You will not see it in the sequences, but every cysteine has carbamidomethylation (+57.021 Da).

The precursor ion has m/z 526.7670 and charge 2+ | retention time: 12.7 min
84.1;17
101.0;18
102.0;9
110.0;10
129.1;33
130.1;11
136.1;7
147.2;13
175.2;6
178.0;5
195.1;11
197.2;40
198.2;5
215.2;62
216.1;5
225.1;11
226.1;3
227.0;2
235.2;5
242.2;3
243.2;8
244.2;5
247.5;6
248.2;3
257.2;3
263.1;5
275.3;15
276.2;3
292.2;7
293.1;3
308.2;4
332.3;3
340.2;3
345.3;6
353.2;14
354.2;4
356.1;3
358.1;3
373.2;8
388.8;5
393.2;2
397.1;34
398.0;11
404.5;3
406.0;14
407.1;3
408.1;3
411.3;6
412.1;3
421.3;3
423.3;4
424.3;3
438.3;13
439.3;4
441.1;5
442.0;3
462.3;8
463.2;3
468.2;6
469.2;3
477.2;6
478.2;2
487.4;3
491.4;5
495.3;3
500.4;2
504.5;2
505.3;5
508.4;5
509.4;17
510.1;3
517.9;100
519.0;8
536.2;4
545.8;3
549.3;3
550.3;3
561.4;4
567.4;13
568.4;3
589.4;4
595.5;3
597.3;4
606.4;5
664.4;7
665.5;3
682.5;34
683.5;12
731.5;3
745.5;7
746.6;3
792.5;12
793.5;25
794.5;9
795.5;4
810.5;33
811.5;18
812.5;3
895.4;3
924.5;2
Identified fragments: 517.9 (prec-H2O 2+), 215.2 (a2), 682.5 (y5), 810.5 (y6), 129.1 (y1-H2O), 793.5 (y6-NH3), 811.5 (y6 M+1), 275.3 (y2), 406.0 (y6 2+), 353.2 (b3-H2O), 147.2 (y1), 567.4 (y4), 438.3 (y3), 683.5 (y5 M+1), 792.5 (y6-H2O), 225.1 (b2-H2O), 794.5 (y6-NH3 M+1), 462.3 (y7 2+), 243.2 (b2), 136.1 (imm Y), 664.4 (y5-H2O), 468.2 (b4-H2O), 439.3 (y3 M+1), 597.3 (b5-H2O), 665.5 (y5-H2O M+1), 257.2 (y2-H2O), 421.3 (y3-NH3), 549.3 (y4-H2O), 568.4 (y4 M+1)
Interpretation: EIQDEYKK
ID confidence: 0.99
Other possibilities: none close
Modified residues: none; Precursor mass error: +0.8 ppm; Share of listed intensity explained: 54%; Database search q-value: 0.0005; Neutral mass: 1051.519 Da; Order taken from the database: none

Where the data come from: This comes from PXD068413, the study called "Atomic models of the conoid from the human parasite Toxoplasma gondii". Sample species: Toxoplasma gondii. The proteins were cleaved with trypsin. Acquired on Orbitrap Eclipse. Fragment m/z values are accurate only to about 0.5.